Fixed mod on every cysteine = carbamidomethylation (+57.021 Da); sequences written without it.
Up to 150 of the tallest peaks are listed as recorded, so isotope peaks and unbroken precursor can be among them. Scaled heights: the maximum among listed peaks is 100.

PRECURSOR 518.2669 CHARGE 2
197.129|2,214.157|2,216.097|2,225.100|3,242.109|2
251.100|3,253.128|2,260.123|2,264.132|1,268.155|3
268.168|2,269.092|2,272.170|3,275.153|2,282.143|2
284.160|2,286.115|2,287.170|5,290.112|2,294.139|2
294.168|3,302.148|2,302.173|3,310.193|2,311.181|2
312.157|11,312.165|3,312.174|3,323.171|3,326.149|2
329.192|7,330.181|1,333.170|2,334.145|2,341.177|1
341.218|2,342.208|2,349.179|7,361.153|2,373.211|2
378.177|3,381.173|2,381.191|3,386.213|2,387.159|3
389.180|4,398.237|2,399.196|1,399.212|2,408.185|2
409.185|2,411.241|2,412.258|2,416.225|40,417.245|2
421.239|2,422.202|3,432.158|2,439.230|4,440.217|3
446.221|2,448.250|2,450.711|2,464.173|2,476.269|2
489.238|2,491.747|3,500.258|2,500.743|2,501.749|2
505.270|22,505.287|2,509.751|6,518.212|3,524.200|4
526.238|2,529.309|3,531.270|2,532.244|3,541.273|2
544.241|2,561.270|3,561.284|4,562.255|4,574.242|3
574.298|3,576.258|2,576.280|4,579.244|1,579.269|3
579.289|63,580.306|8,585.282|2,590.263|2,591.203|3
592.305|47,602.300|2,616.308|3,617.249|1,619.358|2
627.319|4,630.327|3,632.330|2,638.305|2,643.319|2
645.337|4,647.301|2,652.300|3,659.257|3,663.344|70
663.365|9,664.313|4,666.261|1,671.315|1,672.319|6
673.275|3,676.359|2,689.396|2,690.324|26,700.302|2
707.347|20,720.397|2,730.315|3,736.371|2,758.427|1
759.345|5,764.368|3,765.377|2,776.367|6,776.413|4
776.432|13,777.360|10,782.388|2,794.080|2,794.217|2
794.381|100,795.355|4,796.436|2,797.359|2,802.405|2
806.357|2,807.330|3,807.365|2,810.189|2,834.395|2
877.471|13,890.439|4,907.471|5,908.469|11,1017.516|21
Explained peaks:
* 272.170 = y2 +PR
* 329.192 = y3 +G
* 416.225 = y4 +S
* 579.289 = y5 +Y
* 794.381 = y7 +SQ
* 907.471 = y8 +I
* 707.347 = b6
* 764.368 = b7 +G
* 311.181 = y3-H2O
* 312.165 = y3-NH3
* 399.196 = y4-NH3
* 561.284 = y5-H2O
* 562.255 = y5-NH3
* 690.324 = y6-NH3
* 776.367 = y7-H2O
* 777.360 = y7-NH3
* 389.180 = y7-NH3(2+)
* 890.439 = y8-NH3
* 312.157 = b3-NH3
* 439.230 = b4-H2O
* 440.217 = b4-NH3
* 602.300 = b5-H2O
* 214.157 = a2
* 509.751 = prec-NH3(2+)
* 216.097 = int SQ
* 765.377 = b7 isotope
Peptide: QISQYSGPR (prob. 99%)
Modified residues: none; Chemical formula: C44H70N14O15; Theoretical neutral mass: 1034.5145 Da; Bonds covered: 6 of 8; Species: Schizosaccharomyces pombe; Measured neutral mass: 1034.519 Da
Apparently also in the isolation window: ASTLASGVSSR, 2+, precursor 518.28. Ions: b3 260.123, b4 373.211, y4 448.250, y5 505.270, y6 592.305, y7 663.344, y8 776.432, y9 877.471

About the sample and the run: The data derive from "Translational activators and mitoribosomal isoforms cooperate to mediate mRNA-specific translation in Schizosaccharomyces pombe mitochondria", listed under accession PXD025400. Sample source (organism): Schizosaccharomyces pombe 927. Digestion was done with trypsin. The experiment used timsTOF Pro as its mass spectrometer.